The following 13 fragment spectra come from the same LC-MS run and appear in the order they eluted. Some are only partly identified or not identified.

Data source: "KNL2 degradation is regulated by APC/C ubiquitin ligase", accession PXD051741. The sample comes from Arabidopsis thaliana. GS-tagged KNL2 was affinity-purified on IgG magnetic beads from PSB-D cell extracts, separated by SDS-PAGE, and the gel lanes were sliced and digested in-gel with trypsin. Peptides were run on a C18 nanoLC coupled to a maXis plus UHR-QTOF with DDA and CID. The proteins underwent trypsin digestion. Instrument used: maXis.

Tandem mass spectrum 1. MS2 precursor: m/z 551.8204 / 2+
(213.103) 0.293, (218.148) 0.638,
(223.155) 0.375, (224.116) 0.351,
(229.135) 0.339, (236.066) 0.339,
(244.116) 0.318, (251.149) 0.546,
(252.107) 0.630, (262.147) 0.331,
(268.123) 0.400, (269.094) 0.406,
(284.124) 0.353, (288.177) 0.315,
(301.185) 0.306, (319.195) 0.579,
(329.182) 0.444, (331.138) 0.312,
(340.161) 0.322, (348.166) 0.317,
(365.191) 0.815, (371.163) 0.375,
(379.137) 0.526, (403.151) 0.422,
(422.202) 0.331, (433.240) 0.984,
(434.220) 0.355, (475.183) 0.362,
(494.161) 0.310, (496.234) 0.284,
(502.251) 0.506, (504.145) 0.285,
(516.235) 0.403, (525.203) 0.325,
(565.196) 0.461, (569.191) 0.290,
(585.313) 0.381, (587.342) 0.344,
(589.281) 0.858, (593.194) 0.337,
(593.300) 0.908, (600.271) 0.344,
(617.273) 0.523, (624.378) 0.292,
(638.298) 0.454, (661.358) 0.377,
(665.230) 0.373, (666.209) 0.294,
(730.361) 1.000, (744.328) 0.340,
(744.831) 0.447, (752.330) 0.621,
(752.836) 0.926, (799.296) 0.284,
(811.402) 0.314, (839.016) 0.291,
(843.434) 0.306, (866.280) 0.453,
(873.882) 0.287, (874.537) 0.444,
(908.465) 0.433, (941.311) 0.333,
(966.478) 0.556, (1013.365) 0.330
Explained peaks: 593.30 [b(5)], 624.38 [y(5)], 730.36 [b(6)], 843.43 [b(7)], 874.54 [y(7)]
Peptide matches:
- LDLHNHILK	50%

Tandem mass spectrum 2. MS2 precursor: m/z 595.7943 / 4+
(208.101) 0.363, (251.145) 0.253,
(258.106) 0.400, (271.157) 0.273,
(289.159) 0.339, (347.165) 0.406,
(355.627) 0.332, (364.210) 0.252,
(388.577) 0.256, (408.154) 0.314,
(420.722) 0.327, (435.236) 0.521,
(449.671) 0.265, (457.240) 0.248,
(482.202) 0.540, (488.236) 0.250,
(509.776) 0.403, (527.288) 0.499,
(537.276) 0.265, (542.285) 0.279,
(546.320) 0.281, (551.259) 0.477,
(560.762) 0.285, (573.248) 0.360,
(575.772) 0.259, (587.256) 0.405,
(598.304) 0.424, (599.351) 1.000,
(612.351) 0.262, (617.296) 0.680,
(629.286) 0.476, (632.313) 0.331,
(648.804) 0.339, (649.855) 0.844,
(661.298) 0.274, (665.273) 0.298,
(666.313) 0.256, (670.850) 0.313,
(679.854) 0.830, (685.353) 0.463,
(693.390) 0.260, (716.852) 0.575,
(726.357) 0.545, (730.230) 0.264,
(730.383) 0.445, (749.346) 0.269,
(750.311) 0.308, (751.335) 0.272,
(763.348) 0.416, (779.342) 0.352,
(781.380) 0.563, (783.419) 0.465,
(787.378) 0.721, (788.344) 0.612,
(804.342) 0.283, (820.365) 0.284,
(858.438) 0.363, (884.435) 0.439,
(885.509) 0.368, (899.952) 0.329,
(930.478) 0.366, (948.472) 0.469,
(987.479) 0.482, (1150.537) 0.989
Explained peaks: -
Peptide matches: not identified

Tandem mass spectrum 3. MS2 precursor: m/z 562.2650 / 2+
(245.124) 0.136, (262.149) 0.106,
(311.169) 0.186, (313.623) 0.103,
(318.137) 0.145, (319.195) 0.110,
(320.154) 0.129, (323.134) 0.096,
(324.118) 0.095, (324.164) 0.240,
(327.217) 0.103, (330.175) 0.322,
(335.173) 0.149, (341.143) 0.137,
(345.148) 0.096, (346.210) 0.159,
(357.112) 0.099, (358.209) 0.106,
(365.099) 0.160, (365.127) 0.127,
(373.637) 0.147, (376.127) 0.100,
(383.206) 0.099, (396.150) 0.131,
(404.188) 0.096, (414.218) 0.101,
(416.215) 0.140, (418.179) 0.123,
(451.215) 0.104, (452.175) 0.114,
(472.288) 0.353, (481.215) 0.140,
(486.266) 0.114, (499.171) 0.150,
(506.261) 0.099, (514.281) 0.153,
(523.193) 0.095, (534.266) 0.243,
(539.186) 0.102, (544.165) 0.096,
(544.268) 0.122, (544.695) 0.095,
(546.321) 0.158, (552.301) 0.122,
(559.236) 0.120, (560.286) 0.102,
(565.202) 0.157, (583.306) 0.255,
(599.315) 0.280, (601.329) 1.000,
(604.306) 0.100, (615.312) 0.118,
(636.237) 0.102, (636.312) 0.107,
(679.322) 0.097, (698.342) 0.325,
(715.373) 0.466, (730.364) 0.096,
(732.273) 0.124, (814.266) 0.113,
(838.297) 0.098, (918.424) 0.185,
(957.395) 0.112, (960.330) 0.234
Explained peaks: -
Peptide matches: not identified

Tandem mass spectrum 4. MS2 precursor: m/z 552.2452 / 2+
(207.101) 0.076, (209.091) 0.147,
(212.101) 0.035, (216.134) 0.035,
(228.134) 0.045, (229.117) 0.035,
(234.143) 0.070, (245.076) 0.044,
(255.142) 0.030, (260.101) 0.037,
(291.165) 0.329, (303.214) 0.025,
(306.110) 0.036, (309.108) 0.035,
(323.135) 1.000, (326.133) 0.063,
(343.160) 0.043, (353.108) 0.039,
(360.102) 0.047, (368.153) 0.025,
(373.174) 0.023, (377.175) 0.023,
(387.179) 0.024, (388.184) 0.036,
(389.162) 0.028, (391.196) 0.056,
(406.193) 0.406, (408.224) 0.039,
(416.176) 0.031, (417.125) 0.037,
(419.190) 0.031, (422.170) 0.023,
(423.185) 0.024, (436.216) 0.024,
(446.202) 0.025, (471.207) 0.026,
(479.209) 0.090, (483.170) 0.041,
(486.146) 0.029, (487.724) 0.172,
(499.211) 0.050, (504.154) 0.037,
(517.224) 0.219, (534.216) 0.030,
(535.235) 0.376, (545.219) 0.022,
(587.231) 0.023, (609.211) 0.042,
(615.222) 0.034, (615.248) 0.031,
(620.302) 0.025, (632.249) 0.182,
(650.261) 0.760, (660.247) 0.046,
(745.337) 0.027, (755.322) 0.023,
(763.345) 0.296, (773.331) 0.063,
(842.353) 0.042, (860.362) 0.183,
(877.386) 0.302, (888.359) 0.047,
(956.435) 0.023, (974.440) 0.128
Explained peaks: 216.13 [y(2)-H2O], 234.14 [y(2)], 245.08 [b(2)], 291.17 [y(3)], 388.18 [y(4)-H2O], 389.16 [y(4)-NH3], 406.19 [y(4)]
Peptide matches:
- DEAAPVDDGSK	35%

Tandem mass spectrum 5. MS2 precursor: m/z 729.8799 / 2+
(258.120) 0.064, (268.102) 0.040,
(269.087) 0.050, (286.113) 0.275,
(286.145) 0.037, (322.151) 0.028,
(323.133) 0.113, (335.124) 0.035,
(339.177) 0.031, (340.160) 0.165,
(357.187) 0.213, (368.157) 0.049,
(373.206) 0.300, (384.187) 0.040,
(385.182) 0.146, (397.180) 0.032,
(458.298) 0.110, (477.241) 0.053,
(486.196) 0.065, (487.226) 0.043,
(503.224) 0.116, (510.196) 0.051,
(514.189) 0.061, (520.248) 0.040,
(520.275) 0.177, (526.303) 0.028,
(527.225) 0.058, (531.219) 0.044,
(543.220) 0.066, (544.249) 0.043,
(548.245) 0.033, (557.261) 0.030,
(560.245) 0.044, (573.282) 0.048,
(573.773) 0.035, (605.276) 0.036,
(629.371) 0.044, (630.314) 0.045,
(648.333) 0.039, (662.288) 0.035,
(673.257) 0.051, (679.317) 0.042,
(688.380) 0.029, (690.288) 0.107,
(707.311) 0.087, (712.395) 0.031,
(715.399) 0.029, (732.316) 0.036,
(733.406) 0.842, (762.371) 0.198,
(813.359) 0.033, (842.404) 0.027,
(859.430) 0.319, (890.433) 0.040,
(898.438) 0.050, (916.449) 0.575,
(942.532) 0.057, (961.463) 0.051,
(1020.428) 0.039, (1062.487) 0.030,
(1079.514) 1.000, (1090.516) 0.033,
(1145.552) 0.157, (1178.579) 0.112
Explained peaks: 477.24 [y(4)], 573.28 [y(11)^2], 762.37 [y(7)], 890.43 [y(8)], 961.46 [y(9)], 1145.55 [y(11)]
Peptide matches:
- SLLPSAQPSTSTNR	75%

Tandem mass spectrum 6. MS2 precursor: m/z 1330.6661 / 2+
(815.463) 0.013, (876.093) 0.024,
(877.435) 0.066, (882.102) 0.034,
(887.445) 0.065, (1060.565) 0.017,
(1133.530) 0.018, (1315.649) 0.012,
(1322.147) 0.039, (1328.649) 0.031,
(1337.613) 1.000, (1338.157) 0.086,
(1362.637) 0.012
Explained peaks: 815.46 [y(9)], 877.44 [y(18)-H2O^2], 1322.15 [p-NH3^2]
Peptide matches:
- SSDVEKDKSEAIDNDVISPAVGSGIK	60%

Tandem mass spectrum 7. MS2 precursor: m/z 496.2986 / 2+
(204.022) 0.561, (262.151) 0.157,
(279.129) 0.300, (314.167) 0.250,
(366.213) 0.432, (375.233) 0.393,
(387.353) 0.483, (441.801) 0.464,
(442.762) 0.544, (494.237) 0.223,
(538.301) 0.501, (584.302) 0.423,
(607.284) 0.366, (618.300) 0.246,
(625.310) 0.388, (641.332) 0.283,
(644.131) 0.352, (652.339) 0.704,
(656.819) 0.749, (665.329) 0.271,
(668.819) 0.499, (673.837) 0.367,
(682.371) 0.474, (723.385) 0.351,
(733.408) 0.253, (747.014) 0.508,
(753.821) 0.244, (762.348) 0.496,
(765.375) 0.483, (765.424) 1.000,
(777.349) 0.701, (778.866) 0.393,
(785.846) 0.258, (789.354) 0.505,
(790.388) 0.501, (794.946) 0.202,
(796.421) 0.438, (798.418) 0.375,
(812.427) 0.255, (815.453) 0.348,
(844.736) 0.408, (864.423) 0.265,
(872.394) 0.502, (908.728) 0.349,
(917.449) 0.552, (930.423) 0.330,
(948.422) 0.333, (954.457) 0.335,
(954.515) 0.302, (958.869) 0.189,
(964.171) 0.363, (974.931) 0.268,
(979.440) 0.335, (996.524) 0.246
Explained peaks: 262.15 [y(2)], 375.23 [y(3)], 538.30 [y(4)], 652.34 [y(5)], 765.42 [y(6)]
Peptide matches:
- LLLNYISR	90%
Mods: none; Intensity explained: 13%

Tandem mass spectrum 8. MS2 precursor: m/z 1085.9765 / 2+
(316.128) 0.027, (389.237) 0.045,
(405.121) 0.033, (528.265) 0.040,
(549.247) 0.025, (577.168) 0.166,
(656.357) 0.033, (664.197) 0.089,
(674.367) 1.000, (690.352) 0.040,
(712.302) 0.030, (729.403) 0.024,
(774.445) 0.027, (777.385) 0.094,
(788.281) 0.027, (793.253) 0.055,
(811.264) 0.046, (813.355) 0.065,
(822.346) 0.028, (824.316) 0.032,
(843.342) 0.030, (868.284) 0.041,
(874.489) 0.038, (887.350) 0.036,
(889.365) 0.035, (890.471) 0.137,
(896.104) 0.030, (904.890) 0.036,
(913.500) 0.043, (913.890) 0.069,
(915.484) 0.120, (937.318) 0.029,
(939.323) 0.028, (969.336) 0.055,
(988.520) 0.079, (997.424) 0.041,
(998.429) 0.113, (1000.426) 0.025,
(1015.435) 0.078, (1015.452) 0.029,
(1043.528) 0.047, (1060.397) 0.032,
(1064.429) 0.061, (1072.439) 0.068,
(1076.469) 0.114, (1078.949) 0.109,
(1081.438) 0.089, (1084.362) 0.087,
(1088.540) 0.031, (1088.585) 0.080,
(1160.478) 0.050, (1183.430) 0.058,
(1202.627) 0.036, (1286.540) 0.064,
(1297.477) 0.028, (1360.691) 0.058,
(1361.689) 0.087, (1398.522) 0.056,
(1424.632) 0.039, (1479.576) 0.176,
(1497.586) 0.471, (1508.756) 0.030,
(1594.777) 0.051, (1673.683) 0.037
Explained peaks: -
Peptide matches: none found

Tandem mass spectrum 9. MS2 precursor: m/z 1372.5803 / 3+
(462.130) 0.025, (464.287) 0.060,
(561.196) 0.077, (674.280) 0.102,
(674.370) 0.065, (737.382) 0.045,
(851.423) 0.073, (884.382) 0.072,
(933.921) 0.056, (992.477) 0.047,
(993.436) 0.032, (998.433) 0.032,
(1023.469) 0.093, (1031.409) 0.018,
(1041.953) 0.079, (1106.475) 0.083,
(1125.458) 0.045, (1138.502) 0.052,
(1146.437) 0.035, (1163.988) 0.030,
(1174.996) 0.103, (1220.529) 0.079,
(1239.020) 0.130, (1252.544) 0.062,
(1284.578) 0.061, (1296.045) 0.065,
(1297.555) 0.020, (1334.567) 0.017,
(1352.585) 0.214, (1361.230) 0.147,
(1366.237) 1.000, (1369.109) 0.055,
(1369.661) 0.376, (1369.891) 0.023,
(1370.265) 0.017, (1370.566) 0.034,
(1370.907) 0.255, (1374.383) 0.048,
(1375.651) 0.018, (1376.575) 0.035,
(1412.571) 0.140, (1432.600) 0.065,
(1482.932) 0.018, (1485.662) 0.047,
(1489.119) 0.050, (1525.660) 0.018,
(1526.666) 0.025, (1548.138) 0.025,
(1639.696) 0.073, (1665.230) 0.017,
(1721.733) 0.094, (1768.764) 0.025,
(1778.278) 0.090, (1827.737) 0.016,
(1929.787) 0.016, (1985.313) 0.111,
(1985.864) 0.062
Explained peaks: 462.13 [b(4)], 464.29 [y(4)], 561.20 [b(5)], 674.28 [b(6)], 737.38 [y(7)], 851.42 [y(8)], 884.38 [y(16)^2], 933.92 [y(17)^2], 998.43 [y(18)^2], 1023.47 [y(10)], 1031.41 [b(9)], 1041.95 [y(19)^2], 1106.48 [y(20)^2], 1125.46 [b(19)^2], 1138.50 [y(11)], 1146.44 [b(10)], 1163.99 [y(21)^2], 1175.00 [b(20)^2], 1220.53 [y(22)^2], 1239.02 [b(21)^2], 1252.54 [y(12)], 1284.58 [y(23)^2], 1296.05 [b(22)^2], 1352.59 [b(23)^2], 1369.11 [y(24)-NH3^2], 1412.57 [y(13)], 1432.60 [b(24)^2], 1485.66 [y(26)^2], 1525.66 [y(14)], 1526.67 [y(14) 13C], 1639.70 [y(15)], 1721.73 [y(30)^2], 1778.28 [y(31)^2], 1985.31 [b(35)^2]
Peptide matches:
- DGC(cam)EVINNEDSEWKLDESEVQNLC(cam)NDGDNGSEGFIK	99%
Mods: carbamidomethylation on C3 and carbamidomethylation on C24; Intensity explained: 51%; From protein: Kinetochore-associated protein KNL-2 homolog (KNL2, F4KCE9)

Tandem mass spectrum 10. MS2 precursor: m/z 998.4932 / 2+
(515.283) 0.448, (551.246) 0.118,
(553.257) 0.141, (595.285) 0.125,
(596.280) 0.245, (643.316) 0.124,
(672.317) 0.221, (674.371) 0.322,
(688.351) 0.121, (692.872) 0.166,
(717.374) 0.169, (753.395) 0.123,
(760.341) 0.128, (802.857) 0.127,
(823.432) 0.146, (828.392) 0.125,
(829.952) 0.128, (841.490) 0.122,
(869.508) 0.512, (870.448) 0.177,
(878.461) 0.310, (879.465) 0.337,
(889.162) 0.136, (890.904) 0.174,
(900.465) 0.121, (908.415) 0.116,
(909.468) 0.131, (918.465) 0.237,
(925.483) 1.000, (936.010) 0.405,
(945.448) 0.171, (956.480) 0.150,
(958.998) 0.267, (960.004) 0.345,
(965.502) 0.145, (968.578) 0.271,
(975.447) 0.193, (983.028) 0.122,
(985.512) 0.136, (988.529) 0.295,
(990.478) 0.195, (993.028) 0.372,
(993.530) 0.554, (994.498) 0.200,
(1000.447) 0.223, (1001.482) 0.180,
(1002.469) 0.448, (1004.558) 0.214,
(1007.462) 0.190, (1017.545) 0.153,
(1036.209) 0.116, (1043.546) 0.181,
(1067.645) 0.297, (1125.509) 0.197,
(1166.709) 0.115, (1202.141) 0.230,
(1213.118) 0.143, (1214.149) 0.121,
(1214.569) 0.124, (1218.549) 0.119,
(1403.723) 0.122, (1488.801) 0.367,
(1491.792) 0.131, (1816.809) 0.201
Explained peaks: -
Peptide matches: not identified

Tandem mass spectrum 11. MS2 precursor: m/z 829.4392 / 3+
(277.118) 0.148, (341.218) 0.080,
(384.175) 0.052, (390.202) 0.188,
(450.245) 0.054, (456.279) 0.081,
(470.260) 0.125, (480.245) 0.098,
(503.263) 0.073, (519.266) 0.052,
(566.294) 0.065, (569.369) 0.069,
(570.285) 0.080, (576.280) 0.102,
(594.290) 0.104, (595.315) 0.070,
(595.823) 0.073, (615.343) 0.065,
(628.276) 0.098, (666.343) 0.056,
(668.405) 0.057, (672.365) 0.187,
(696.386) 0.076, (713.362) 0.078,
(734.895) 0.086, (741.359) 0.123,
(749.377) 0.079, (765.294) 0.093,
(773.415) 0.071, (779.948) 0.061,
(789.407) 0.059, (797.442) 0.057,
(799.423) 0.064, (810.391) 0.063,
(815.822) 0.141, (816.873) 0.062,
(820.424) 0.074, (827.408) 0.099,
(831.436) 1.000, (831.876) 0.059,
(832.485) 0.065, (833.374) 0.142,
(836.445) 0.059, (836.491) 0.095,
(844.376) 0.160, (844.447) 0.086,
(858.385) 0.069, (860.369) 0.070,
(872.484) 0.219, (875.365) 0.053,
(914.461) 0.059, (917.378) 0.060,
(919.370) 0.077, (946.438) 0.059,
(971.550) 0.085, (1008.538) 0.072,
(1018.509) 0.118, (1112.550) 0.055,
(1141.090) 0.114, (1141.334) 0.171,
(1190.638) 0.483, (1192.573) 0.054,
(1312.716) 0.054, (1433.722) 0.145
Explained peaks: 570.29 [b(5)], 615.34 [y(6)], 672.37 [y(7)], 734.90 [y(15)^2], 773.42 [y(8)], 872.48 [y(9)], 971.55 [y(10)], 1018.51 [b(9)]
Peptide matches:
- NLDNLYSVVPGELTVVTGIPNSGK	90%
Mods: none; Intensity explained: 13%

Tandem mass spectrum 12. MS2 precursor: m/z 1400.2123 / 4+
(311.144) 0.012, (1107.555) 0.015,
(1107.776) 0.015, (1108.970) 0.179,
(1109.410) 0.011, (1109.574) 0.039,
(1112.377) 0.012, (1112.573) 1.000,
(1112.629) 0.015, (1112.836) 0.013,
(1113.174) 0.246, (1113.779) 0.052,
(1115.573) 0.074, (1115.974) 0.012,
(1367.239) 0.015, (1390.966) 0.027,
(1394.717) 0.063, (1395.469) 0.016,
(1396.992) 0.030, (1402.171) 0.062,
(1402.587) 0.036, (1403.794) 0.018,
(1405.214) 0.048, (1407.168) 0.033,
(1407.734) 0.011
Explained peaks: -
Peptide matches: no peptide assigned

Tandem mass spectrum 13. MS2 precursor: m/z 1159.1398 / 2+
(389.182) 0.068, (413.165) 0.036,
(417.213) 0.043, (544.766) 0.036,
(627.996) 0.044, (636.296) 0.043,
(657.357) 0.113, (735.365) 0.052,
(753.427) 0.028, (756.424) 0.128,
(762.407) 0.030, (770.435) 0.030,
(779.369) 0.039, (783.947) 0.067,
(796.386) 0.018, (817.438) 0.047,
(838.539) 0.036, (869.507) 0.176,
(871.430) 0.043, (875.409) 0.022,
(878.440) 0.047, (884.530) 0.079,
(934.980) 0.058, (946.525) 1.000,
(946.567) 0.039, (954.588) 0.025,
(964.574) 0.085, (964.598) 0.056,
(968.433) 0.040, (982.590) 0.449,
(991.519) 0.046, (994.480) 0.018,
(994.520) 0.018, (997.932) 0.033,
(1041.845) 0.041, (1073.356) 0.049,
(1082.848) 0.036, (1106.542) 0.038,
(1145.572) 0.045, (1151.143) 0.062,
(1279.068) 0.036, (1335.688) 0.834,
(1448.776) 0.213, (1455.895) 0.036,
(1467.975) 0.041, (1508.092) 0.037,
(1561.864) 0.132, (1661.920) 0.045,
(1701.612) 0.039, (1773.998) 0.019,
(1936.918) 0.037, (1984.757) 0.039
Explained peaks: 417.21 [y(5)-H2O], 636.30 [y(7)], 657.36 [b(8)], 735.37 [y(8)], 756.42 [b(9)], 869.51 [b(10)], 964.57 [b(11)-H2O], 982.59 [b(11)], 994.48 [y(10)-NH3], 1335.69 [y(13)], 1448.78 [y(14)], 1561.86 [y(15)], 1774.00 [y(17)]
Peptide matches:
- VGSAAASLVLLPLNYLVSNSGGSK	90%
Mods: none; Intensity explained: 47%